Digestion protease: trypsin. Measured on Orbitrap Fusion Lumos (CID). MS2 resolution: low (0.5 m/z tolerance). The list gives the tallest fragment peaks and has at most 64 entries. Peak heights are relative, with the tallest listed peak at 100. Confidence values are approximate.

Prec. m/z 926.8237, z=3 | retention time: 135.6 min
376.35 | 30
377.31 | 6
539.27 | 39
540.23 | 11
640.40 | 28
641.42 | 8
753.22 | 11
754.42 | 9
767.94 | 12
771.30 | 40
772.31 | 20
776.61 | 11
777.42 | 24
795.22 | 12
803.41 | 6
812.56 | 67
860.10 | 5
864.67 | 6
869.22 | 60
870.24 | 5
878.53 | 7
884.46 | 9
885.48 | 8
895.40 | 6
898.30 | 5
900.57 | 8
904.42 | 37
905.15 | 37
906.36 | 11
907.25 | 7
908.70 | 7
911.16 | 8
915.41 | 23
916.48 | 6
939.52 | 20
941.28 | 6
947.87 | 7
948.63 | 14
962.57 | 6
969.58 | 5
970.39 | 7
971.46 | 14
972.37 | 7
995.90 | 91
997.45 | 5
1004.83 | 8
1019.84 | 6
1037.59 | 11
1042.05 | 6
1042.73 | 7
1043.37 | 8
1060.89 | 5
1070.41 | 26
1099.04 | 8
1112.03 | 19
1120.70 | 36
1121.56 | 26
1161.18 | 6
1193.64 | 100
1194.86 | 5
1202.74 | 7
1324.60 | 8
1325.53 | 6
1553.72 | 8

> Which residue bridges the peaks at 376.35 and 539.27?
gap=162.92; residue=tyrosine (Y); residue mass=163.06

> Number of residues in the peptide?
It has 20 residues.

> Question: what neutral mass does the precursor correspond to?
The m/z less the proton mass (1.00728), all multiplied by 3, is 2777.449 Da.

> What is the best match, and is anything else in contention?
#1 [TMT6plex]-YSTDVSVDEVK[Succinyl]ALASLMTYK[TMT6plex], probability 85%
#2 anything else, probability 15%

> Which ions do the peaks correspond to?
1193.64 y19 2+, 995.90 b16-H2O 2+ or b16-NH3 2+, 812.56 b12 2+, 869.22 b13 2+, 771.30 y4, 539.27 y2, 904.42 b14 2+, 1120.70 b18 2+, 376.35 y1, 640.40 y3, 1070.41 b17 2+, 772.31 y4 M+1, 1112.03 b18-NH3 2+ or b18-H2O 2+, 971.46 y6, 767.94 b11-H2O 2+, 795.22 b5, 753.22 y4-H2O, 540.23 y2 M+1, 884.46 y5, 641.42 y3 M+1, 1553.72 y11, 1324.60 b10, 947.87 b15 2+, 972.37 y6 M+1, 1042.05 y16 2+, 377.31 y1 M+1, 1325.53 b10 M+1, 895.40 b14-H2O 2+, 803.41 b12-H2O 2+

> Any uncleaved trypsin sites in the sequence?
The peptide contains none.

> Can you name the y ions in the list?
y1, y2, y3, y4, y5, y6, y11, y16 and y19.

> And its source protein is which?
Glutamate dehydrogenase 1, mitochondrial (Glud1, P26443), residues 152 to 171.

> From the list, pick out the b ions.
b5, b10, b12, b13, b14, b15, b17 and b18.